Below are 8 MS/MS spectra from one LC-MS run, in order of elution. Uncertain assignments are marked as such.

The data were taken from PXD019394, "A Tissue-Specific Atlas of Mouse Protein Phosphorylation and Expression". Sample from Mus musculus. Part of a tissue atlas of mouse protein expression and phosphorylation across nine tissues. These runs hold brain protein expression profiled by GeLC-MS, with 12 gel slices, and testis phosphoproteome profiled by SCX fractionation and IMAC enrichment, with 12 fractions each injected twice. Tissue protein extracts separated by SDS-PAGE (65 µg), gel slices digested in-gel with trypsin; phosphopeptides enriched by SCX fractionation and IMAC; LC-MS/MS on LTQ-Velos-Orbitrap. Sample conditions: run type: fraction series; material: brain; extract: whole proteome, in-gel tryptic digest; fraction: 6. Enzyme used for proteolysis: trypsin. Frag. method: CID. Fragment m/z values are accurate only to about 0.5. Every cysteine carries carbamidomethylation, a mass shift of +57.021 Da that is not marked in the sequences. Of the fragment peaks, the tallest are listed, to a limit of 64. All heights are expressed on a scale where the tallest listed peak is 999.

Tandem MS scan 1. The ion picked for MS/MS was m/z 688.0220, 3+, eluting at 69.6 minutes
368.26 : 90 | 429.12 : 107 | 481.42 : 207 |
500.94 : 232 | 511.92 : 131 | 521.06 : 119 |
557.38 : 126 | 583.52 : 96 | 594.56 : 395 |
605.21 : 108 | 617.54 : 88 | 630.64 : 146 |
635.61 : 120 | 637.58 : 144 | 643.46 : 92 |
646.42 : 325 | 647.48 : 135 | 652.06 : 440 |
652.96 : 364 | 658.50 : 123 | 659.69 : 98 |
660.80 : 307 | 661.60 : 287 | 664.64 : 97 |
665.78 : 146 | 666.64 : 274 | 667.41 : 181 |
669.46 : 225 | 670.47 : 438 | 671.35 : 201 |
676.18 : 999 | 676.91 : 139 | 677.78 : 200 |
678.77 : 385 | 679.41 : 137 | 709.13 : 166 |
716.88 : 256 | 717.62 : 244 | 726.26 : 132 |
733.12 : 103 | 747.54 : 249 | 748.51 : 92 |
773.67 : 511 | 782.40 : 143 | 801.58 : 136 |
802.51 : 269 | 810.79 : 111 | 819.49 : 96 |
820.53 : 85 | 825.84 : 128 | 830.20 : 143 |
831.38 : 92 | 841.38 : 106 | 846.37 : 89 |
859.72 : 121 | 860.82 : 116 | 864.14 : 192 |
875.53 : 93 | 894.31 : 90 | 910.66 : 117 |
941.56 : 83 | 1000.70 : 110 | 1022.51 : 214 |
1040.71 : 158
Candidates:
  EQQLLESLVFQTPTDASR | near certain
Matched peaks:
368.26 : 90 = b(3)-H2O | 429.12 : 107 = ? | 481.42 : 207 = ? |
500.94 : 232 = ? | 511.92 : 131 = y(9)²⁺ or b(9)-H2O²⁺ | 521.06 : 119 = b(9)²⁺ |
557.38 : 126 = ? | 583.52 : 96 = ? | 594.56 : 395 = b(10)²⁺ |
605.21 : 108 = ? | 617.54 : 88 = ? | 630.64 : 146 = ? |
635.61 : 120 = ? | 637.58 : 144 = ? | 643.46 : 92 = ? |
646.42 : 325 = y(6) | 647.48 : 135 = y(6) isotope | 652.06 : 440 = ? |
652.96 : 364 = ? | 658.50 : 123 = b(11)²⁺ | 659.69 : 98 = ? |
660.80 : 307 = ? | 661.60 : 287 = ? | 664.64 : 97 = ? |
665.78 : 146 = ? | 666.64 : 274 = ? | 667.41 : 181 = ? |
669.46 : 225 = ? | 670.47 : 438 = ? | 671.35 : 201 = ? |
676.18 : 999 = ? | 676.91 : 139 = ? | 677.78 : 200 = ? |
678.77 : 385 = ? | 679.41 : 137 = ? | 709.13 : 166 = b(12)²⁺ |
716.88 : 256 = ? | 717.62 : 244 = ? | 726.26 : 132 = y(13)²⁺ |
733.12 : 103 = ? | 747.54 : 249 = y(7) | 748.51 : 92 = y(7) isotope |
773.67 : 511 = y(14)-H2O²⁺ | 782.40 : 143 = ? | 801.58 : 136 = ? |
802.51 : 269 = ? | 810.79 : 111 = ? | 819.49 : 96 = ? |
820.53 : 85 = ? | 825.84 : 128 = ? | 830.20 : 143 = ? |
831.38 : 92 = ? | 841.38 : 106 = ? | 846.37 : 89 = ? |
859.72 : 121 = ? | 860.82 : 116 = ? | 864.14 : 192 = ? |
875.53 : 93 = y(8) | 894.31 : 90 = ? | 910.66 : 117 = ? |
941.56 : 83 = b(8) | 1000.70 : 110 = ? | 1022.51 : 214 = y(9) |
1040.71 : 158 = b(9)

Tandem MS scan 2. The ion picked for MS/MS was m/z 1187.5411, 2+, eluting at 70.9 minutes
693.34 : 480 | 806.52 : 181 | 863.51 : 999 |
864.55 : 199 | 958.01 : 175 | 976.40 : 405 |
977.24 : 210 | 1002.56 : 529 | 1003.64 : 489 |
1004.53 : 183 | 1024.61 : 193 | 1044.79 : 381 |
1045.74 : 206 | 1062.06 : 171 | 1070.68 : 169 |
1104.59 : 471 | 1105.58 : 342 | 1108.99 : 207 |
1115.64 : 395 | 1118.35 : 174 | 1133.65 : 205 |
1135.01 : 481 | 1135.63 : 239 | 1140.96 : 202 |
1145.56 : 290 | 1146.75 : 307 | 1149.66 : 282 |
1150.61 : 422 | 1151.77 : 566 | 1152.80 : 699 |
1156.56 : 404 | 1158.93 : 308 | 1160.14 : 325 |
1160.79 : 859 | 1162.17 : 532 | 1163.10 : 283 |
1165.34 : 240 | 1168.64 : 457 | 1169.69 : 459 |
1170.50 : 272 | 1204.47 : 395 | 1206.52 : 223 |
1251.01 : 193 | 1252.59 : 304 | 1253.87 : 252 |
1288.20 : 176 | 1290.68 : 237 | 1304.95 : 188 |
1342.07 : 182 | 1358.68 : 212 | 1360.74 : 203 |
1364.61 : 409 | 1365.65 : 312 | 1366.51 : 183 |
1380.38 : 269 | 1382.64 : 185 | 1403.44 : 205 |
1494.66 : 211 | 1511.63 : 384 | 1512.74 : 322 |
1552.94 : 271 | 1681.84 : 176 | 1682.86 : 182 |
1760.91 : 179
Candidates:
  EDVVTACYALM(+15.99)ELGIQECTR | very likely
Matched peaks:
693.34 : 480 = y(5) | 806.52 : 181 = y(6) | 863.51 : 999 = y(7) |
864.55 : 199 = y(7) isotope | 958.01 : 175 = ? | 976.40 : 405 = y(8) |
977.24 : 210 = y(8) isotope | 1002.56 : 529 = ? | 1003.64 : 489 = ? |
1004.53 : 183 = ? | 1024.61 : 193 = ? | 1044.79 : 381 = ? |
1045.74 : 206 = ? | 1062.06 : 171 = ? | 1070.68 : 169 = ? |
1104.59 : 471 = ? | 1105.58 : 342 = y(9) | 1108.99 : 207 = ? |
1115.64 : 395 = ? | 1118.35 : 174 = ? | 1133.65 : 205 = ? |
1135.01 : 481 = ? | 1135.63 : 239 = ? | 1140.96 : 202 = ? |
1145.56 : 290 = ? | 1146.75 : 307 = ? | 1149.66 : 282 = ? |
1150.61 : 422 = ? | 1151.77 : 566 = ? | 1152.80 : 699 = ? |
1156.56 : 404 = ? | 1158.93 : 308 = ? | 1160.14 : 325 = ? |
1160.79 : 859 = ? | 1162.17 : 532 = ? | 1163.10 : 283 = ? |
1165.34 : 240 = ? | 1168.64 : 457 = ? | 1169.69 : 459 = ? |
1170.50 : 272 = ? | 1204.47 : 395 = ? | 1206.52 : 223 = ? |
1251.01 : 193 = ? | 1252.59 : 304 = y(10) | 1253.87 : 252 = ? |
1288.20 : 176 = ? | 1290.68 : 237 = ? | 1304.95 : 188 = ? |
1342.07 : 182 = ? | 1358.68 : 212 = ? | 1360.74 : 203 = ? |
1364.61 : 409 = ? | 1365.65 : 312 = y(11) | 1366.51 : 183 = y(11) isotope |
1380.38 : 269 = ? | 1382.64 : 185 = ? | 1403.44 : 205 = ? |
1494.66 : 211 = ? | 1511.63 : 384 = b(13) | 1512.74 : 322 = b(13) isotope |
1552.94 : 271 = ? | 1681.84 : 176 = b(15) | 1682.86 : 182 = b(15) isotope |
1760.91 : 179 = ?

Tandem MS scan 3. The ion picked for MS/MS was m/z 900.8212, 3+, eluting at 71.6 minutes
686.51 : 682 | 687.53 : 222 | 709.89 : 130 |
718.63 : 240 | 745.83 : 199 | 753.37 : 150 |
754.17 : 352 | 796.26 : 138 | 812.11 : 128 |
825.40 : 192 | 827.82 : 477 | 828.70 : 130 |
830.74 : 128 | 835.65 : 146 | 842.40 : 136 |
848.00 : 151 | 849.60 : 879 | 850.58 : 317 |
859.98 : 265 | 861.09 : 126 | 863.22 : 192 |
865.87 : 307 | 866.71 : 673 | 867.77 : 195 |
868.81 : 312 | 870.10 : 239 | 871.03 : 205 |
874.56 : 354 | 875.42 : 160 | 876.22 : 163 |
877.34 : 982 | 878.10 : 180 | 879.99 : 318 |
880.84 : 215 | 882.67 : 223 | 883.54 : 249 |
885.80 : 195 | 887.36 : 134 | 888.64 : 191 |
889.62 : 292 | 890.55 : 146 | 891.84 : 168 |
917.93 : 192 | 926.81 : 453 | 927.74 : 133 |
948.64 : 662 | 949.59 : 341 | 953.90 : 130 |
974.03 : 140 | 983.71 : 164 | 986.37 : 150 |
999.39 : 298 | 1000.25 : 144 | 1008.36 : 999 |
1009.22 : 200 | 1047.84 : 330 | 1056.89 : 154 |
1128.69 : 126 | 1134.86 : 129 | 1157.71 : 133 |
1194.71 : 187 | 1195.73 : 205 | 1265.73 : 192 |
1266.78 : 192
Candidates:
  KVNIENVADQGPGIAFVVYPEALTR | very likely
Matched peaks:
686.51 : 682 = y(6) | 687.53 : 222 = y(6) isotope | 709.89 : 130 = ? |
718.63 : 240 = y(13)²⁺ or b(14)²⁺ | 745.83 : 199 = ? | 753.37 : 150 = ? |
754.17 : 352 = b(15)²⁺ | 796.26 : 138 = ? | 812.11 : 128 = ? |
825.40 : 192 = ? | 827.82 : 477 = b(16)²⁺ | 828.70 : 130 = ? |
830.74 : 128 = ? | 835.65 : 146 = ? | 842.40 : 136 = ? |
848.00 : 151 = ? | 849.60 : 879 = y(7) | 850.58 : 317 = y(7) isotope |
859.98 : 265 = ? | 861.09 : 126 = ? | 863.22 : 192 = ? |
865.87 : 307 = ? | 866.71 : 673 = ? | 867.77 : 195 = ? |
868.81 : 312 = ? | 870.10 : 239 = ? | 871.03 : 205 = ? |
874.56 : 354 = ? | 875.42 : 160 = ? | 876.22 : 163 = ? |
877.34 : 982 = b(17)²⁺ | 878.10 : 180 = ? | 879.99 : 318 = ? |
880.84 : 215 = ? | 882.67 : 223 = ? | 883.54 : 249 = ? |
885.80 : 195 = ? | 887.36 : 134 = ? | 888.64 : 191 = ? |
889.62 : 292 = ? | 890.55 : 146 = ? | 891.84 : 168 = ? |
917.93 : 192 = ? | 926.81 : 453 = b(18)²⁺ | 927.74 : 133 = ? |
948.64 : 662 = y(8) | 949.59 : 341 = y(8) isotope | 953.90 : 130 = ? |
974.03 : 140 = ? | 983.71 : 164 = b(9) | 986.37 : 150 = ? |
999.39 : 298 = ? | 1000.25 : 144 = ? | 1008.36 : 999 = b(19)²⁺ |
1009.22 : 200 = ? | 1047.84 : 330 = y(9) or b(20)-H2O²⁺ | 1056.89 : 154 = b(20)²⁺ |
1128.69 : 126 = ? | 1134.86 : 129 = ? | 1157.71 : 133 = ? |
1194.71 : 187 = y(10) | 1195.73 : 205 = ? | 1265.73 : 192 = b(12) or y(11) |
1266.78 : 192 = ?

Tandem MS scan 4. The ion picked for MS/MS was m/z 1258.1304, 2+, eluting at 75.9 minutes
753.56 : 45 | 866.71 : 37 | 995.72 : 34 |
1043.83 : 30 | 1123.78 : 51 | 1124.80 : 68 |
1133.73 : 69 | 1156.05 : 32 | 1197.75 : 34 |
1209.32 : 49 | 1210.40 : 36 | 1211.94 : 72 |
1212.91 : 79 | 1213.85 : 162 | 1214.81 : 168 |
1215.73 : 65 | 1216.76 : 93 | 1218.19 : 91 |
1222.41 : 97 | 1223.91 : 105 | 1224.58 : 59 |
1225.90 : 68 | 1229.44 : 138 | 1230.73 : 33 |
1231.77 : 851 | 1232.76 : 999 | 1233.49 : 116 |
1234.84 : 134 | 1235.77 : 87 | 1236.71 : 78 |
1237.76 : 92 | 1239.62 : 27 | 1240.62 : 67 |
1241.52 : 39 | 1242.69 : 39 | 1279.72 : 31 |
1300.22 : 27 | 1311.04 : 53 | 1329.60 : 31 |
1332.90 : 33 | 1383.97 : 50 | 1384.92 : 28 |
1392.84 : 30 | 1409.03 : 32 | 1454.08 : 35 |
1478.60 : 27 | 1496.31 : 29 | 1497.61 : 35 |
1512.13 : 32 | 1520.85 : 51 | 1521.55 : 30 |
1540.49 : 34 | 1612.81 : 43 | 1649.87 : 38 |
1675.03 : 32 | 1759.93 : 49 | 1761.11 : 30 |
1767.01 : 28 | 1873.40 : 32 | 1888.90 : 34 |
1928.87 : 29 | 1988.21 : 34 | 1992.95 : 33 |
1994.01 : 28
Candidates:
  HLNYVEFTQFLQELQLEHAR | very likely
Matched peaks:
753.56 : 45 = y(6) | 866.71 : 37 = y(7) | 995.72 : 34 = y(8) |
1043.83 : 30 = ? | 1123.78 : 51 = y(9) | 1124.80 : 68 = ? |
1133.73 : 69 = ? | 1156.05 : 32 = ? | 1197.75 : 34 = ? |
1209.32 : 49 = ? | 1210.40 : 36 = ? | 1211.94 : 72 = ? |
1212.91 : 79 = ? | 1213.85 : 162 = ? | 1214.81 : 168 = ? |
1215.73 : 65 = ? | 1216.76 : 93 = ? | 1218.19 : 91 = ? |
1222.41 : 97 = ? | 1223.91 : 105 = ? | 1224.58 : 59 = ? |
1225.90 : 68 = ? | 1229.44 : 138 = ? | 1230.73 : 33 = ? |
1231.77 : 851 = ? | 1232.76 : 999 = ? | 1233.49 : 116 = ? |
1234.84 : 134 = ? | 1235.77 : 87 = ? | 1236.71 : 78 = ? |
1237.76 : 92 = ? | 1239.62 : 27 = ? | 1240.62 : 67 = ? |
1241.52 : 39 = ? | 1242.69 : 39 = ? | 1279.72 : 31 = b(10) |
1300.22 : 27 = ? | 1311.04 : 53 = ? | 1329.60 : 31 = ? |
1332.90 : 33 = ? | 1383.97 : 50 = y(11) | 1384.92 : 28 = y(11) isotope |
1392.84 : 30 = b(11) | 1409.03 : 32 = ? | 1454.08 : 35 = ? |
1478.60 : 27 = ? | 1496.31 : 29 = ? | 1497.61 : 35 = ? |
1512.13 : 32 = ? | 1520.85 : 51 = b(12) | 1521.55 : 30 = ? |
1540.49 : 34 = ? | 1612.81 : 43 = y(13) | 1649.87 : 38 = b(13) |
1675.03 : 32 = ? | 1759.93 : 49 = y(14) | 1761.11 : 30 = y(14) isotope |
1767.01 : 28 = ? | 1873.40 : 32 = ? | 1888.90 : 34 = y(15) |
1928.87 : 29 = ? | 1988.21 : 34 = y(16) | 1992.95 : 33 = ? |
1994.01 : 28 = ?

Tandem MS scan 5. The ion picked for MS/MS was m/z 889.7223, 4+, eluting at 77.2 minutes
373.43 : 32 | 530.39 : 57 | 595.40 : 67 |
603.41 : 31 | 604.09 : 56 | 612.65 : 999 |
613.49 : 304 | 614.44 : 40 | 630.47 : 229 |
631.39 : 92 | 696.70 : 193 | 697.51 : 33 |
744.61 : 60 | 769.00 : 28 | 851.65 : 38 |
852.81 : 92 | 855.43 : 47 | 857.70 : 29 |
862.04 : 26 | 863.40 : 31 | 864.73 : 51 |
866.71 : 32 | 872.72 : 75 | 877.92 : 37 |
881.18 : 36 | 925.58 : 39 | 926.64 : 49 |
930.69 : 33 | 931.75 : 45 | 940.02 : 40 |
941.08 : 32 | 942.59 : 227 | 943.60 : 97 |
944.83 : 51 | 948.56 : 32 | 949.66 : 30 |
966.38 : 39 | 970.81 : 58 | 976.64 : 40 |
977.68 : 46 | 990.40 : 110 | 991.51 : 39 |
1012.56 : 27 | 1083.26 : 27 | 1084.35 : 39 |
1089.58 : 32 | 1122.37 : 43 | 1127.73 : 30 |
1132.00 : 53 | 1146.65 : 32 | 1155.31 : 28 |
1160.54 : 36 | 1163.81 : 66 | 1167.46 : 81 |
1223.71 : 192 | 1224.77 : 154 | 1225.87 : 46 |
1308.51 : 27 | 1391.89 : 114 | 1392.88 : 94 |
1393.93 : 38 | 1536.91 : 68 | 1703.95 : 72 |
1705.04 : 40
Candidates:
  ASNPFLPSGAPPTGPSVTNPFQPAPPATLTLNQLR | very likely
Matched peaks:
373.43 : 32 = ? | 530.39 : 57 = y(4) | 595.40 : 67 = ? |
603.41 : 31 = ? | 604.09 : 56 = ? | 612.65 : 999 = y(11)²⁺ |
613.49 : 304 = ? | 614.44 : 40 = ? | 630.47 : 229 = b(6) |
631.39 : 92 = b(6) isotope | 696.70 : 193 = y(13)²⁺ or b(15)²⁺ | 697.51 : 33 = ? |
744.61 : 60 = y(6) | 769.00 : 28 = ? | 851.65 : 38 = ? |
852.81 : 92 = ? | 855.43 : 47 = ? | 857.70 : 29 = y(7) |
862.04 : 26 = ? | 863.40 : 31 = ? | 864.73 : 51 = ? |
866.71 : 32 = ? | 872.72 : 75 = ? | 877.92 : 37 = ? |
881.18 : 36 = ? | 925.58 : 39 = b(10)-NH3 | 926.64 : 49 = ? |
930.69 : 33 = ? | 931.75 : 45 = ? | 940.02 : 40 = ? |
941.08 : 32 = ? | 942.59 : 227 = b(10) | 943.60 : 97 = b(10) isotope |
944.83 : 51 = ? | 948.56 : 32 = ? | 949.66 : 30 = ? |
966.38 : 39 = ? | 970.81 : 58 = ? | 976.64 : 40 = ? |
977.68 : 46 = ? | 990.40 : 110 = y(18)²⁺ | 991.51 : 39 = ? |
1012.56 : 27 = ? | 1083.26 : 27 = ? | 1084.35 : 39 = ? |
1089.58 : 32 = ? | 1122.37 : 43 = ? | 1127.73 : 30 = ? |
1132.00 : 53 = ? | 1146.65 : 32 = ? | 1155.31 : 28 = ? |
1160.54 : 36 = ? | 1163.81 : 66 = ? | 1167.46 : 81 = b(24)²⁺ |
1223.71 : 192 = y(11) | 1224.77 : 154 = y(11) isotope | 1225.87 : 46 = ? |
1308.51 : 27 = ? | 1391.89 : 114 = y(13) | 1392.88 : 94 = y(13) isotope |
1393.93 : 38 = ? | 1536.91 : 68 = ? | 1703.95 : 72 = ? |
1705.04 : 40 = ?

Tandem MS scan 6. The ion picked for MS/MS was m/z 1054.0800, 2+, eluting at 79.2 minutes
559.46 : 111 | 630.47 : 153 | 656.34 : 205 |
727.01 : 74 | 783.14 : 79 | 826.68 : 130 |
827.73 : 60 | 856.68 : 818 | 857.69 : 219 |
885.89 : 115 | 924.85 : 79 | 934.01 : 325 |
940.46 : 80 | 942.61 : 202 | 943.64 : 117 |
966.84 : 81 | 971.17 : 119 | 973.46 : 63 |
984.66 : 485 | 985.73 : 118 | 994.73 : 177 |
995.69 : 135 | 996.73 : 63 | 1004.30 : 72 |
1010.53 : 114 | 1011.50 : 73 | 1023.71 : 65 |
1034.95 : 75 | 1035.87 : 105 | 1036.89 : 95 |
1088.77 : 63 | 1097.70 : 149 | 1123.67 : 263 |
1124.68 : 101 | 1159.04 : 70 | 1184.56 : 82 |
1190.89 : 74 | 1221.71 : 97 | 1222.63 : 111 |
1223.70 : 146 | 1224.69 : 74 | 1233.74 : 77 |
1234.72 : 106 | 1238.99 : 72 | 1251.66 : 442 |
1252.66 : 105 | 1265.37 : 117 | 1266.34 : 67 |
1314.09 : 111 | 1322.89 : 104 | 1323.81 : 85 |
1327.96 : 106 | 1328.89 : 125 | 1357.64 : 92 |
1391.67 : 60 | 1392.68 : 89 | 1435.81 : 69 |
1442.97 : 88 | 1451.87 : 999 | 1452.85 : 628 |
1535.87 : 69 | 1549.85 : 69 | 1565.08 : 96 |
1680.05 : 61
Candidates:
  LQWDLPEQIQPSISLALR | very likely
Matched peaks:
559.46 : 111 = y(5) | 630.47 : 153 = ? | 656.34 : 205 = b(5) |
727.01 : 74 = ? | 783.14 : 79 = y(14)²⁺ | 826.68 : 130 = ? |
827.73 : 60 = ? | 856.68 : 818 = y(8) | 857.69 : 219 = y(8) isotope |
885.89 : 115 = ? | 924.85 : 79 = ? | 934.01 : 325 = ? |
940.46 : 80 = ? | 942.61 : 202 = ? | 943.64 : 117 = ? |
966.84 : 81 = ? | 971.17 : 119 = ? | 973.46 : 63 = ? |
984.66 : 485 = y(9) | 985.73 : 118 = y(9) isotope | 994.73 : 177 = ? |
995.69 : 135 = ? | 996.73 : 63 = ? | 1004.30 : 72 = ? |
1010.53 : 114 = b(8) | 1011.50 : 73 = b(8) isotope | 1023.71 : 65 = ? |
1034.95 : 75 = ? | 1035.87 : 105 = ? | 1036.89 : 95 = ? |
1088.77 : 63 = ? | 1097.70 : 149 = y(10) | 1123.67 : 263 = b(9) |
1124.68 : 101 = b(9) isotope | 1159.04 : 70 = ? | 1184.56 : 82 = ? |
1190.89 : 74 = ? | 1221.71 : 97 = ? | 1222.63 : 111 = ? |
1223.70 : 146 = a(10) | 1224.69 : 74 = ? | 1233.74 : 77 = b(10)-H2O |
1234.72 : 106 = b(10)-NH3 | 1238.99 : 72 = ? | 1251.66 : 442 = b(10) |
1252.66 : 105 = b(10) isotope | 1265.37 : 117 = ? | 1266.34 : 67 = ? |
1314.09 : 111 = ? | 1322.89 : 104 = ? | 1323.81 : 85 = ? |
1327.96 : 106 = ? | 1328.89 : 125 = ? | 1357.64 : 92 = ? |
1391.67 : 60 = ? | 1392.68 : 89 = ? | 1435.81 : 69 = b(12) |
1442.97 : 88 = ? | 1451.87 : 999 = y(13) | 1452.85 : 628 = y(13) isotope |
1535.87 : 69 = ? | 1549.85 : 69 = ? | 1565.08 : 96 = y(14) |
1680.05 : 61 = y(15)

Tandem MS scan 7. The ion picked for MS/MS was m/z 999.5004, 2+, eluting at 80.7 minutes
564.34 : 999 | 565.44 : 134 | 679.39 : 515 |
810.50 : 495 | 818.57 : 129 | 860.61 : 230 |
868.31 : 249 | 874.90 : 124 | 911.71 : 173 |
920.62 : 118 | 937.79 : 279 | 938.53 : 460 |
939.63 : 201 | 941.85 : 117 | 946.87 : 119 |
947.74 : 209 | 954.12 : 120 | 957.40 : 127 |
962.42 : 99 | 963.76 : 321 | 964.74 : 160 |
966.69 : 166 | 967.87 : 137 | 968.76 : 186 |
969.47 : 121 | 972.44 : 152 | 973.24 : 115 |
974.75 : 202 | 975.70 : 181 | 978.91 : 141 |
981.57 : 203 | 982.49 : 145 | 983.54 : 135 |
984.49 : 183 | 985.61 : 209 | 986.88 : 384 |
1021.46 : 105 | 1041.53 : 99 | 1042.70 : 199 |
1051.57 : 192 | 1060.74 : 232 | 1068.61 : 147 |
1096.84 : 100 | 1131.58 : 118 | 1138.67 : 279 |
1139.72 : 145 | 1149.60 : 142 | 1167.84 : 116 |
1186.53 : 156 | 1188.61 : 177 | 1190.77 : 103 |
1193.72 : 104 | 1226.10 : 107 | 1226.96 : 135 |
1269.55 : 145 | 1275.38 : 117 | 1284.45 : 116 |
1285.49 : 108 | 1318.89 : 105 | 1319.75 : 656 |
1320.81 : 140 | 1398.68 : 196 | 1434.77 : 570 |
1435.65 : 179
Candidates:
  LLM(+15.99)LIEMSLQMDPEYR | likely
  LLMLIEM(+15.99)SLQMDPEYR | long shot
Matched peaks under the best match:
564.34 : 999 = y(4) | 565.44 : 134 = y(4) isotope | 679.39 : 515 = y(5) |
810.50 : 495 = y(6) | 818.57 : 129 = ? | 860.61 : 230 = b(7) |
868.31 : 249 = ? | 874.90 : 124 = ? | 911.71 : 173 = ? |
920.62 : 118 = ? | 937.79 : 279 = ? | 938.53 : 460 = y(7) |
939.63 : 201 = y(7) isotope | 941.85 : 117 = ? | 946.87 : 119 = ? |
947.74 : 209 = b(8) | 954.12 : 120 = ? | 957.40 : 127 = ? |
962.42 : 99 = ? | 963.76 : 321 = ? | 964.74 : 160 = ? |
966.69 : 166 = ? | 967.87 : 137 = ? | 968.76 : 186 = ? |
969.47 : 121 = ? | 972.44 : 152 = ? | 973.24 : 115 = ? |
974.75 : 202 = ? | 975.70 : 181 = ? | 978.91 : 141 = ? |
981.57 : 203 = ? | 982.49 : 145 = ? | 983.54 : 135 = ? |
984.49 : 183 = ? | 985.61 : 209 = ? | 986.88 : 384 = ? |
1021.46 : 105 = ? | 1041.53 : 99 = ? | 1042.70 : 199 = b(9)-H2O |
1051.57 : 192 = y(8) | 1060.74 : 232 = b(9) | 1068.61 : 147 = ? |
1096.84 : 100 = ? | 1131.58 : 118 = ? | 1138.67 : 279 = y(9) |
1139.72 : 145 = y(9) isotope | 1149.60 : 142 = ? | 1167.84 : 116 = ? |
1186.53 : 156 = ? | 1188.61 : 177 = ? | 1190.77 : 103 = ? |
1193.72 : 104 = ? | 1226.10 : 107 = ? | 1226.96 : 135 = ? |
1269.55 : 145 = y(10) | 1275.38 : 117 = ? | 1284.45 : 116 = ? |
1285.49 : 108 = ? | 1318.89 : 105 = ? | 1319.75 : 656 = b(11) |
1320.81 : 140 = b(11) isotope | 1398.68 : 196 = y(11) | 1434.77 : 570 = b(12) |
1435.65 : 179 = b(12) isotope

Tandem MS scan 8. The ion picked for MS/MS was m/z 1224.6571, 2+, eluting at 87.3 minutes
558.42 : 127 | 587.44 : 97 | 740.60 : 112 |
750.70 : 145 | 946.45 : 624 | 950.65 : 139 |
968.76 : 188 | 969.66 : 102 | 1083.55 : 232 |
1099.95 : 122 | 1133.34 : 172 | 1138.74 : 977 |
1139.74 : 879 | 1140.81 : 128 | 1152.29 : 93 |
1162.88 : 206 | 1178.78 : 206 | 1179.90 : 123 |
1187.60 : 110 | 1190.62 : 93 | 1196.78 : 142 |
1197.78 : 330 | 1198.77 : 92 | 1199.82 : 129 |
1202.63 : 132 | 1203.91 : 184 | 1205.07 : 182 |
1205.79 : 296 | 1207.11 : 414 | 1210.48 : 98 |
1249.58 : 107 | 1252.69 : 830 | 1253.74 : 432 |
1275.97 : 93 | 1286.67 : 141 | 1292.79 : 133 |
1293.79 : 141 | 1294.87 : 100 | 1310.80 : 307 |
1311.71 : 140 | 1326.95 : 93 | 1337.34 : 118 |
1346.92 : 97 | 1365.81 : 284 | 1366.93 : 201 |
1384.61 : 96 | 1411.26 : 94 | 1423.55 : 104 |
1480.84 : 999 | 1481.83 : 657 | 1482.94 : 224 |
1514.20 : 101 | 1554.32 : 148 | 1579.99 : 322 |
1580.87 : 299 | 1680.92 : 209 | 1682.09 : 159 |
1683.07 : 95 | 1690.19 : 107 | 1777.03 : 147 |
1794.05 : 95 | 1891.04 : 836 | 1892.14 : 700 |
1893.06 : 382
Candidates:
  IAMLEPLTVDLNPQYYLLVSR | very likely
Matched peaks:
558.42 : 127 = b(5) | 587.44 : 97 = y(5) | 740.60 : 112 = ? |
750.70 : 145 = ? | 946.45 : 624 = y(16)²⁺ | 950.65 : 139 = b(9)-H2O |
968.76 : 188 = ? | 969.66 : 102 = ? | 1083.55 : 232 = b(10) |
1099.95 : 122 = ? | 1133.34 : 172 = ? | 1138.74 : 977 = y(9) |
1139.74 : 879 = y(9) isotope | 1140.81 : 128 = ? | 1152.29 : 93 = ? |
1162.88 : 206 = ? | 1178.78 : 206 = b(11)-H2O | 1179.90 : 123 = b(11)-H2O isotope |
1187.60 : 110 = ? | 1190.62 : 93 = ? | 1196.78 : 142 = b(11) |
1197.78 : 330 = ? | 1198.77 : 92 = ? | 1199.82 : 129 = ? |
1202.63 : 132 = ? | 1203.91 : 184 = ? | 1205.07 : 182 = ? |
1205.79 : 296 = ? | 1207.11 : 414 = ? | 1210.48 : 98 = ? |
1249.58 : 107 = ? | 1252.69 : 830 = y(10) | 1253.74 : 432 = y(10) isotope |
1275.97 : 93 = ? | 1286.67 : 141 = ? | 1292.79 : 133 = b(12)-H2O |
1293.79 : 141 = b(12)-NH3 | 1294.87 : 100 = b(12)-NH3 isotope | 1310.80 : 307 = b(12) |
1311.71 : 140 = b(12) isotope | 1326.95 : 93 = ? | 1337.34 : 118 = ? |
1346.92 : 97 = ? | 1365.81 : 284 = y(11) | 1366.93 : 201 = y(11) isotope |
1384.61 : 96 = ? | 1411.26 : 94 = ? | 1423.55 : 104 = ? |
1480.84 : 999 = y(12) | 1481.83 : 657 = y(12) isotope | 1482.94 : 224 = ? |
1514.20 : 101 = ? | 1554.32 : 148 = ? | 1579.99 : 322 = y(13) |
1580.87 : 299 = y(13) isotope | 1680.92 : 209 = y(14) | 1682.09 : 159 = y(14) isotope |
1683.07 : 95 = ? | 1690.19 : 107 = ? | 1777.03 : 147 = y(15)-NH3 |
1794.05 : 95 = y(15) | 1891.04 : 836 = y(16) | 1892.14 : 700 = y(16) isotope |
1893.06 : 382 = ?